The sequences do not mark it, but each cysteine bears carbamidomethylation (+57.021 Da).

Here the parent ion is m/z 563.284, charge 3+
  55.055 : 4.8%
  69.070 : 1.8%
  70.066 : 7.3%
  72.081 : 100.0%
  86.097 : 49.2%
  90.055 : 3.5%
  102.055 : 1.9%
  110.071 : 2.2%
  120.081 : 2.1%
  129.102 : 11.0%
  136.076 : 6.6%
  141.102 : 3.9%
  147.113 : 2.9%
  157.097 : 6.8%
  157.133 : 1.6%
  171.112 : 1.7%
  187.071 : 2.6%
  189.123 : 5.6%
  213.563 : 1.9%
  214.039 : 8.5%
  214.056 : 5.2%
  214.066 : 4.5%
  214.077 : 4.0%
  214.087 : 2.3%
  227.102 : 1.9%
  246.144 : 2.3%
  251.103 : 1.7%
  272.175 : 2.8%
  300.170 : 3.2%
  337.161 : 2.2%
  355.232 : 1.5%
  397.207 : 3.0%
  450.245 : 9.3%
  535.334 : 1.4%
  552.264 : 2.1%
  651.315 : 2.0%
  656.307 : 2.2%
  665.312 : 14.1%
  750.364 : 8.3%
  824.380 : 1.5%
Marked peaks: no assignments
Proposed peptides: no peptide assigned

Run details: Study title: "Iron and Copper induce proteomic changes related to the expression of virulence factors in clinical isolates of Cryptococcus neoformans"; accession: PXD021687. Sample organism: Cryptococcus neoformans VNI. Sample details: strain: clinical isolate 2807 (VNI); material: cytoplasmic protein extract of yeast cells; medium: minimal medium. Protein digestion was performed with trypsin. Source instrument: Q Exactive HF.